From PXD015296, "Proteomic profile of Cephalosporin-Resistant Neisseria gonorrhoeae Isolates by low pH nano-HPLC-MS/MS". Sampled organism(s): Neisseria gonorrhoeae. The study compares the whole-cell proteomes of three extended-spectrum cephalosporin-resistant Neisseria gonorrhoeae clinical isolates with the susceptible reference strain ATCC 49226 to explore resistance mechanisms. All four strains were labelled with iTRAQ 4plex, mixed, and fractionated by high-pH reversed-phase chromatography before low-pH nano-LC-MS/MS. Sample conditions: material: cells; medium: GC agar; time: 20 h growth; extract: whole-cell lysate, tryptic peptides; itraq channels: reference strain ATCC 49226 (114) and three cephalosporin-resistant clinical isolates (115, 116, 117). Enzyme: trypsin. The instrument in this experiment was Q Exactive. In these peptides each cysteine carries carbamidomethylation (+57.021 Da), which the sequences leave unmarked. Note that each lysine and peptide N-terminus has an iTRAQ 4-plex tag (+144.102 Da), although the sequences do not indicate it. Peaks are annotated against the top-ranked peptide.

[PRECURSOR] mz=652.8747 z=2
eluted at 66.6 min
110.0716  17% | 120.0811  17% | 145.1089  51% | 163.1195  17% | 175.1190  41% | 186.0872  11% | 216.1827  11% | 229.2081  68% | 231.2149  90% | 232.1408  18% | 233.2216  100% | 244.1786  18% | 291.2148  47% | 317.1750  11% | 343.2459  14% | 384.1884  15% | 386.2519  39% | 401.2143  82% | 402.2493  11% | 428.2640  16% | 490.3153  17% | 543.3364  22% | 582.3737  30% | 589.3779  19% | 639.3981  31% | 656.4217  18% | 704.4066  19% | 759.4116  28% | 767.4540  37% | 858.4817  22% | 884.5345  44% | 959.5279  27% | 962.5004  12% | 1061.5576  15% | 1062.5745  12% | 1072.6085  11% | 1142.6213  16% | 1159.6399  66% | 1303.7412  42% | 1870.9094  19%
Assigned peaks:
- y1, 175.12
- y3, 401.21
- y8, 962.50
- y9, 1061.56
- b1, 244.18
- b2, 343.25
- b3, 490.32
- b4, 589.38
- y3-17, 384.19
- a1, 216.18
- immonium F, 120.08
- tag ion, 145.11
Likeliest peptide: VVFVSIDPER - fairly high
Chemical formula: C57[13C]3H97N14[15N]O17; Calculated monoisotopic mass: 1303.7258 Da; Precursor error: +6.9 ppm; Bonds covered: 6 of 9; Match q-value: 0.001; Neutral mass: 1303.735 Da; Residues whose order the peaks leave open: S5-D7, P8-E9